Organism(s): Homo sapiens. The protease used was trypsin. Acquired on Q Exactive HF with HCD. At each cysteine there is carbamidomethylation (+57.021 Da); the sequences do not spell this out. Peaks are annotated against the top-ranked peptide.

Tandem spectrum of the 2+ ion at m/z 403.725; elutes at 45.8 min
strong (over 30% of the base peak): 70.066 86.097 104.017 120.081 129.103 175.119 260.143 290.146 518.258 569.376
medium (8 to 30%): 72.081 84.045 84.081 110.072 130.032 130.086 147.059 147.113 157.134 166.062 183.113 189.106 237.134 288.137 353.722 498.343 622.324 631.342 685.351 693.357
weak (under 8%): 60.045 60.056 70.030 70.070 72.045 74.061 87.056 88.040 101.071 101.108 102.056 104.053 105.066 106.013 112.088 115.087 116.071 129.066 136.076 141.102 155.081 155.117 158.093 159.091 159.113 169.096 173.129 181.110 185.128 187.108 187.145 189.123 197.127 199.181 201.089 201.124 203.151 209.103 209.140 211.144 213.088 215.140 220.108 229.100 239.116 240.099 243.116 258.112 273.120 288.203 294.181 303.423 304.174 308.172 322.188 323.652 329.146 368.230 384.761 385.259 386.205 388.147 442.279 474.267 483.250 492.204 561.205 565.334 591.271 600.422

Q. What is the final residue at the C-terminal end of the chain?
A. Lysine, symbol K.

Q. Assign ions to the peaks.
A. 84.045 [imm. E-H2O], 84.081 [imm. K-NH3], 86.097 [imm. L/I], 101.071 [imm. Q], 101.108 [imm. K], 102.056 [imm. E], 120.081 [imm. F], 129.103 [y1-H2O], 130.086 [y1-NH3], 147.113 [y1], 157.134 [a2], 185.128 [b2], 294.181 [y2], 329.146 [int AEQ], 622.324 [y5], 693.357 [y6]

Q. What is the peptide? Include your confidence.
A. LAAEQFK - highly likely

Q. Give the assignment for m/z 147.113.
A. That peak, m/z 147.113, is y1: the last residue (K), charge 1+.

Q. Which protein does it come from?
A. A-kinase anchor protein 8 (AKAP8, O43823), residues 510 to 516.